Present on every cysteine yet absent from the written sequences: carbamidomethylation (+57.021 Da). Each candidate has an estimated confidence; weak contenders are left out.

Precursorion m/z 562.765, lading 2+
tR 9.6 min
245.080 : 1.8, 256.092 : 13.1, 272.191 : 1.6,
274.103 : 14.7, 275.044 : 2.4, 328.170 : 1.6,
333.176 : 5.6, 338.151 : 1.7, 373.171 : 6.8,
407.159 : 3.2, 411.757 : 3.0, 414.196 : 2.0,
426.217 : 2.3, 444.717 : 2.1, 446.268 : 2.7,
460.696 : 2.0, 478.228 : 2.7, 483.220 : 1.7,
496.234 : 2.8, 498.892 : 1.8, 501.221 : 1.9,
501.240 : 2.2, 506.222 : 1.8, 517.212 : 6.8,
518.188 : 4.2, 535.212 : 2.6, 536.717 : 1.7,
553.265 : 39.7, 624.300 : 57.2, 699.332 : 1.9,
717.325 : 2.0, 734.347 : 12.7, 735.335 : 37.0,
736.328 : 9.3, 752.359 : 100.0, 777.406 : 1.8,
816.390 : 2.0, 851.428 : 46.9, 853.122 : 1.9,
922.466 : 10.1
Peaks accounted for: {"y3": 333.176, "y4": 496.234, "y5": 553.265, "y6": 624.300, "y7": 752.359, "y8": 851.428, "y8^2": 426.217, "y9": 922.466, "b3": 274.103, "b4": 373.171, "y4-H2O": 478.228, "y7-H2O": 734.347, "y7-NH3": 735.335, "b3-H2O": 256.092, "b5-H2O": 483.220, "int. AGYD": 407.159}
Top hit: DSAVQAGYDAK (firm, 99%)
Modifications: none | Molecular formula: C47H73N13O19 | Matched intensity: 85% | Bonds covered: 7 of 10 | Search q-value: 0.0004 | Species: Pichia kluyveri | Stretches of unproven order: D1-S2, D9-K11

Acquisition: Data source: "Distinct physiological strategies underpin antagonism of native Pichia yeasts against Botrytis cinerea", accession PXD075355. The study's record names Pichia kudriavzevii and Pichia kluyveri. Tryptic peptides (200 ng) separated on nanoElute C18 column with 20-min gradient; timsTOF Pro 2, DDA-PASEF, m/z 100–1700, label-free; identification with PEAKS. Recorded for this sample: material: cells from culture; treatment: mono-culture. Proteins were cut into peptides with trypsin. Spectrometer: timsTOF Pro.